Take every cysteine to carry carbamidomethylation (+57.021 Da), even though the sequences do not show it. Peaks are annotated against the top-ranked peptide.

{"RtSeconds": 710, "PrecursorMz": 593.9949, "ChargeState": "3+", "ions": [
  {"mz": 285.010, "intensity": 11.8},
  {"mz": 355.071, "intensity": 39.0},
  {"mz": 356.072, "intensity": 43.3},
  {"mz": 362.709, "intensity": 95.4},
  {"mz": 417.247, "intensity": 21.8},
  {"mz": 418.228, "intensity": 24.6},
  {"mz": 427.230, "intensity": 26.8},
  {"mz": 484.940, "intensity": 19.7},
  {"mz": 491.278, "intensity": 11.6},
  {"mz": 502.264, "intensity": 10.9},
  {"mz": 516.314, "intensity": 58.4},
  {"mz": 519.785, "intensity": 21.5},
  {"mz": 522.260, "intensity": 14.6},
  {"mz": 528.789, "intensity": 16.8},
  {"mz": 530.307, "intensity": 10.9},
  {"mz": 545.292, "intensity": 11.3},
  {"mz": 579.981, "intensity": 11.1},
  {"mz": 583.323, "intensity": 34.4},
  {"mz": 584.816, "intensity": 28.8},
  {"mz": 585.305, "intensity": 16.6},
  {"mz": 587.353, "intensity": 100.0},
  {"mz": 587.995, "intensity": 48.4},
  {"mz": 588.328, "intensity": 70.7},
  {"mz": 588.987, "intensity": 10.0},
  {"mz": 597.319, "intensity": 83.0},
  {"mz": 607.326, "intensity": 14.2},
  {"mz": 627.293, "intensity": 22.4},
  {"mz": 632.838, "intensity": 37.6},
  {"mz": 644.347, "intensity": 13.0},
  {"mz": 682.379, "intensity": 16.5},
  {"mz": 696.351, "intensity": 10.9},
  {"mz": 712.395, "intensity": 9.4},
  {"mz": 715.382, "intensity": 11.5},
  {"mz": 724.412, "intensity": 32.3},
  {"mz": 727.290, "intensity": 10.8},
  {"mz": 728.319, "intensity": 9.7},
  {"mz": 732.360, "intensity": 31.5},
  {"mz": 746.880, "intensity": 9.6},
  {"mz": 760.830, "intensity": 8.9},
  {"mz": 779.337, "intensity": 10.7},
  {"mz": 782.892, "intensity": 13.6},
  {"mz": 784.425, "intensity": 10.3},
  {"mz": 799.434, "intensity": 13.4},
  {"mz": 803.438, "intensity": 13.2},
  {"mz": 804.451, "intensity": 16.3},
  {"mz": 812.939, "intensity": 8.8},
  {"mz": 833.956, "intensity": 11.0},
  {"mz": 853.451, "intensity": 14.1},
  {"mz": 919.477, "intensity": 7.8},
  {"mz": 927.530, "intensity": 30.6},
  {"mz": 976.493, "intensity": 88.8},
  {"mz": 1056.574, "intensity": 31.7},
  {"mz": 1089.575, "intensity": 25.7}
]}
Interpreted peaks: 417.247 = y3 +IER; 516.314 = y4 +V; 587.353 = y5 +A; 724.412 = y6 +H; 362.709 = y6++; 853.451 = y7 +E; 427.230 = y7++; 491.278 = y8++ +K; 484.940 = y12+++; 784.425 = y13++ +D; 833.956 = y14++ +V; 712.395 = b6; 799.434 = b7 +S; 927.530 = b8 +K; 1056.574 = b9 +E; 528.789 = b9++; 597.319 = b10++ +H; 632.838 = b11++ +A; 682.379 = b12++ +V; 803.438 = b14++ +IE; 418.228 = y7-H2O++; 519.785 = b9-H2O++; 587.995 = precursor-H2O+++; 588.328 = precursor-NH3+++
Candidate: LVDREVSKEHAVIER
Reliability: 99%
Mods: none | Elemental formula: C76H130N24O25 | Precursor error: -0.6 ppm | Cleavages seen: 11 of 14

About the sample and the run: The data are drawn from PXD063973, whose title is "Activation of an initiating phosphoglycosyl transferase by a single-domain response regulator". Species: Myxococcus xanthus DK 1622. Sample details: strain: DK1622 background; material: cells. Proteolysis was carried out with trypsin. Measured on Orbitrap Exploris 480 (HCD).